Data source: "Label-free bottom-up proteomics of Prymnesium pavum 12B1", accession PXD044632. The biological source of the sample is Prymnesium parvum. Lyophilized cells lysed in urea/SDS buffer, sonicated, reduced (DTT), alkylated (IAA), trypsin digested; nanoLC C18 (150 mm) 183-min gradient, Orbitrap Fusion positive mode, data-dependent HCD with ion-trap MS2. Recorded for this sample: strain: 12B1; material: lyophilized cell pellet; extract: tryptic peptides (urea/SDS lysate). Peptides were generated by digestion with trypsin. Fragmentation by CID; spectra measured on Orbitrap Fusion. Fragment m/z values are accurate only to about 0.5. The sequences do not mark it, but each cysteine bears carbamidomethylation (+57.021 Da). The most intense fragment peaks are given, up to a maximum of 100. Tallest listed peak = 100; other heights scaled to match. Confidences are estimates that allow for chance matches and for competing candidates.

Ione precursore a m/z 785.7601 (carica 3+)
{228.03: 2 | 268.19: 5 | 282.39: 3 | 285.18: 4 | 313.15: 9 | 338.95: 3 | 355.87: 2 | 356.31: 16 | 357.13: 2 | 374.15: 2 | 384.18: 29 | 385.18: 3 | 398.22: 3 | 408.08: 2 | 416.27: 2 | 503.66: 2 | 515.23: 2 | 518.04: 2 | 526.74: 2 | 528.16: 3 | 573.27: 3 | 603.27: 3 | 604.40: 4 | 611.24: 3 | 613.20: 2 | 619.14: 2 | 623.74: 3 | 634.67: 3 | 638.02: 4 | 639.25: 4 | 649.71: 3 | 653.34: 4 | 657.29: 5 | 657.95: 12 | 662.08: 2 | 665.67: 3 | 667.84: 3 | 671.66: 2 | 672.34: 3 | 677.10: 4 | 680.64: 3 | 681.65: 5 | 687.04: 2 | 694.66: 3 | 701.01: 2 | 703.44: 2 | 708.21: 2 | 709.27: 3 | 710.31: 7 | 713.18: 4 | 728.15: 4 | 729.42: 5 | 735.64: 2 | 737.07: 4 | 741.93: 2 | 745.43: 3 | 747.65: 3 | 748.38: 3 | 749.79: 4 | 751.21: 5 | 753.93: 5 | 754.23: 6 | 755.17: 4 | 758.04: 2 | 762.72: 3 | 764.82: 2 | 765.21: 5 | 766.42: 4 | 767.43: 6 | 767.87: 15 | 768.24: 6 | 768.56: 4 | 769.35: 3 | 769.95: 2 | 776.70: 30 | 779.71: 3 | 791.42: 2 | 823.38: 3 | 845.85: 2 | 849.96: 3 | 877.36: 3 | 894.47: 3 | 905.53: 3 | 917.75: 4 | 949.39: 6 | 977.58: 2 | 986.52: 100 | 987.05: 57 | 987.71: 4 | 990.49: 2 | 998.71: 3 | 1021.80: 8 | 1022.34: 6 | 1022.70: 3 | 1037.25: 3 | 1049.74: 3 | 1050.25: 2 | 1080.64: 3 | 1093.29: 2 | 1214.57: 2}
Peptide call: GIAAAPSAAPSQPRPPTAGPVTNVK
Confidence in the match: 99%
PTMs: none
Share of listed intensity explained: 36%
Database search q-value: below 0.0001
Protein match: SAP domain-containing protein (AB1Y20_021268, A0AB34JI94)
Position in protein: 139-163
Neutral mass: 2354.258 Da
Identified fragments: 313.15 [b4]; 384.18 [b5]; 385.18 [b5 13C]; 657.29 [y6]; 657.95 [y20 3+]; 710.31 [b9]; 767.43 [y8-H2O]; 776.70 [b17-H2O 2+]; 986.52 [y20 2+]; 1080.64 [y11]